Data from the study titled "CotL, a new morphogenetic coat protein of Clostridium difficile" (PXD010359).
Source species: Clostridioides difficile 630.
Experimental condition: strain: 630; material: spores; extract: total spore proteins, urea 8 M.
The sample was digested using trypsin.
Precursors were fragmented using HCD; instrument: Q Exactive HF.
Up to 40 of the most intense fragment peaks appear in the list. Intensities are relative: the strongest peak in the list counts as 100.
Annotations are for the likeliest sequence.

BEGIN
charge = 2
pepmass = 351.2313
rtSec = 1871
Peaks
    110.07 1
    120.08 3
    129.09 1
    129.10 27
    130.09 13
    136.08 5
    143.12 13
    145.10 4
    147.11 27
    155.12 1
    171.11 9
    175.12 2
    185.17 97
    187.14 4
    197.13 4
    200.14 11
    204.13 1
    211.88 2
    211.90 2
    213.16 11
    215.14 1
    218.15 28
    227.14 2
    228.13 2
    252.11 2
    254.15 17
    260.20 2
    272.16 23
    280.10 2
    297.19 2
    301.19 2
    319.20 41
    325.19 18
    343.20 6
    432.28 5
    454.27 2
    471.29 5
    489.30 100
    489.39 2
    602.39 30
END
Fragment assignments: 147.11 [y1], 218.15 [y2], 319.20 [y3], 432.28 [y4], 489.30 [y5], 602.39 [y6], 213.16 [b2], 129.10 [y1-H2O], 130.09 [y1-NH3], 200.14 [y2-H2O], 301.19 [y3-H2O], 471.29 [y5-H2O], 185.17 [a2], 143.12 [IG-CO internal], 171.11 [IG internal], 187.14 [IT-CO internal], 197.13 [IT-H2O internal], 215.14 [IT internal], 254.15 [GIT-H2O internal], 272.16 [GIT internal], 343.20 [GITA internal]
Hits:
1. VIGITAK (99%)
Modified residues: none | Elemental formula: C32H60N8O9 | Calculated mass: 700.4483 Da | Error: -0.4 ppm | Share of listed intensity explained: 90% | Bonds covered: 6 of 6 | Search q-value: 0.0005 | Organism: Clostridioides difficile | Measured neutral mass: 700.448 Da